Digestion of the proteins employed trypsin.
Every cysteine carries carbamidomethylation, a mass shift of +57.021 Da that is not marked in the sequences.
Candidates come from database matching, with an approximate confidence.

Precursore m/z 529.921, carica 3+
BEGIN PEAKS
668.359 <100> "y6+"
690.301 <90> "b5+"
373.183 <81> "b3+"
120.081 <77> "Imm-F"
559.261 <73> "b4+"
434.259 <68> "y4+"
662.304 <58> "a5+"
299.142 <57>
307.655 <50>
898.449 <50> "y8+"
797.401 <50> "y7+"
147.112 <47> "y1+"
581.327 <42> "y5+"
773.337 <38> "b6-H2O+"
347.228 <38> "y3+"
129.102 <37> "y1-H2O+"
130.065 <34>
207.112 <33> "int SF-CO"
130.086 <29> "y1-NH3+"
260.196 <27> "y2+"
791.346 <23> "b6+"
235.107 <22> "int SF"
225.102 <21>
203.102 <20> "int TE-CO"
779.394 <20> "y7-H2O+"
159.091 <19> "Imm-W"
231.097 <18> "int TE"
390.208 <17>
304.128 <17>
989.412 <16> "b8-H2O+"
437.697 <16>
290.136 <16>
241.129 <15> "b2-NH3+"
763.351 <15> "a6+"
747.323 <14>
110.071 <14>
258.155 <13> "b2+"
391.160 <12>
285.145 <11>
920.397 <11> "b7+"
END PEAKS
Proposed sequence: TRDWMTESFSSLK
Estimated confidence: firm, 99%
Mods: none; Molecular formula: C69H106N18O23S; Intensity explained: 80%; Bonds covered: 11 of 12; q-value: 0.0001; Stretches of unproven order: T1-R2